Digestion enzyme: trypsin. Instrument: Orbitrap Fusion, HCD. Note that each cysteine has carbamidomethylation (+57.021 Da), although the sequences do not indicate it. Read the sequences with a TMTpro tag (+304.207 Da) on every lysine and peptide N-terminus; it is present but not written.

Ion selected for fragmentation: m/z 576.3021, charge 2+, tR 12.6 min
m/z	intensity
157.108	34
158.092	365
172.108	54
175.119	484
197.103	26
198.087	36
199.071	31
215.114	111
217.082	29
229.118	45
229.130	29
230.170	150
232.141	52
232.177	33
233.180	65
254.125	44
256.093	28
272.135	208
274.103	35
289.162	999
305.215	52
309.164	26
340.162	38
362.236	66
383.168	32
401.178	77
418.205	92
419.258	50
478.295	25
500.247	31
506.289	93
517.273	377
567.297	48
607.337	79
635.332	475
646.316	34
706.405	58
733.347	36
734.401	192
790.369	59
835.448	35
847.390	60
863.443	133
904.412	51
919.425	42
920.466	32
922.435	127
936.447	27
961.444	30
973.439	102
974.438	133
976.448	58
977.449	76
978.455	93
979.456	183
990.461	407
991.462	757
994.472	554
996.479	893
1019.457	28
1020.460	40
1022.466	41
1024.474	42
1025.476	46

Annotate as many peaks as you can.
ion	m/z
y1-H2O	157.108
y1-NH3	158.092
y1	175.119
internal-SE-H2O	199.071
y2-NH3	215.114
internal-SE	217.082
internal-EV	229.118
y2	232.141
internal-GSE-H2O	256.093
y3-NH3	272.135
internal-GSE	274.103
y3	289.162
cleaved tag	305.215
b1	362.236
y4-NH3	401.178
y4	418.205
b2	419.258
a3	478.295
y5-NH3	500.247
b3	506.289
y5	517.273
prec-H2O²⁺	567.297
a4	607.337
b4	635.332
y6	646.316
a5	706.405
y7	733.347
b5	734.401
y8	790.369
a6	835.448
b6	863.443
b7	920.466

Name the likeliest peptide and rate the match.
GGSEVEGGR (confident, 99%)

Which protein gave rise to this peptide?
Cytoplasmic linker associated protein 1 (Clasp1, F1LNQ9), residues 1270 to 1278.

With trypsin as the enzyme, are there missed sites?
The peptide contains none.